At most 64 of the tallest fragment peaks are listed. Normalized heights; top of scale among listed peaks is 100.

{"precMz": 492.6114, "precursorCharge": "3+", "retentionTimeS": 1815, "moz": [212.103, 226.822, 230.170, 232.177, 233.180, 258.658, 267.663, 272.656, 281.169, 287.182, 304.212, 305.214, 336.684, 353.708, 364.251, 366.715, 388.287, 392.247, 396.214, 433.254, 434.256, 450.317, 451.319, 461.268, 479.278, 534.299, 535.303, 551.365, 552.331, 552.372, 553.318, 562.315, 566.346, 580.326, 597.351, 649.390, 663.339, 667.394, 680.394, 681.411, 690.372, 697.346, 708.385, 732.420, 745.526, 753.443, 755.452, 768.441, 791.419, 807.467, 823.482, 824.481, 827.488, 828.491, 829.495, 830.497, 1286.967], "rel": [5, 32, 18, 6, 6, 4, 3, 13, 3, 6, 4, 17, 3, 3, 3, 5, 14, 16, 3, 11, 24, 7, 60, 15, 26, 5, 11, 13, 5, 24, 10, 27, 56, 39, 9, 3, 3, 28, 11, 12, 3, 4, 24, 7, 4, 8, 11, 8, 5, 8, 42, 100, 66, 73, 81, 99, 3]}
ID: [TMTpro]-SSTQTTDK[TMTpro]
Confidence in the match: 99%
Modified residues: a TMTpro tag on the N-terminus and a TMTpro tag on K8; Chemical formula: C49[13C]14H108N12[15N]4O23; Precursor mass error: -0.0 ppm; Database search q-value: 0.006; Protein: DUF3108 domain-containing protein (Bd1501, Q6MMX2); Protein's organism: Bdellovibrio bacteriovorus; Neutral mass: 1474.812 Da; Residues whose order the peaks leave open: none
Fragment ions:
305.214: tag ion
364.251: a1
392.247: b1
451.319: y1
461.268: b2-H2O
479.278: b2
552.331: a3
562.315: b3-H2O
566.346: y2
580.326: b3
649.390: y3-H2O
667.394: y3
680.394: a4
690.372: b4-H2O
708.385: b4
768.441: y4
791.419: b5-H2O

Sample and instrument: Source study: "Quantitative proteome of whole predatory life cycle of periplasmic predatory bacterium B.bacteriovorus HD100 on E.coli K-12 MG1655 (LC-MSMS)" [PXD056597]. The sample was sourced from Bdellovibrio bacteriovorus HD100. Sample details: strain: HD100 and K-12 MG1655; material: cell pellet; genotype: wild type; medium: Ca/HEPES buffer. The digest was prepared with trypsin. The experiment used Orbitrap Fusion Lumos as its mass spectrometer.